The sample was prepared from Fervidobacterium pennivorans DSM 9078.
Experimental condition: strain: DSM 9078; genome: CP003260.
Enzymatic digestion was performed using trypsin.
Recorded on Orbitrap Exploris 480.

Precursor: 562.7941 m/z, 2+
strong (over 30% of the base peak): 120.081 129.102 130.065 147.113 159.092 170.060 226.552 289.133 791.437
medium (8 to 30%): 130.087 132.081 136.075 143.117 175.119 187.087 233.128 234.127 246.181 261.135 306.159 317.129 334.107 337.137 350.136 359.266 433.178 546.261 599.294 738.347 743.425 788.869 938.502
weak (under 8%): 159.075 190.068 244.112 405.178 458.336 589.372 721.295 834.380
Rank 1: WFSDMVLVK
ID confidence: 0.99
Mods: none; Elemental formula: C54H81N11O13S; Theoretical neutral mass: 1123.5736 Da; Error: +0.0 ppm; Share of listed intensity explained: 50%; Bonds covered: 7 of 8; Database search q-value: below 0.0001; Specificity: one end was not made by the enzyme
Peaks accounted for: 147.113 y(1); 246.181 y(2); 359.266 y(3); 458.336 y(4); 589.372 y(5); 791.437 y(7); 938.502 y(8); 129.102 y(1)-H2O; 130.087 y(1)-NH3; 306.159 a(2); 334.107 int. SDM; 350.136 int. FSD; 433.178 int. SDMV; 120.081 F immonium; 159.092 W immonium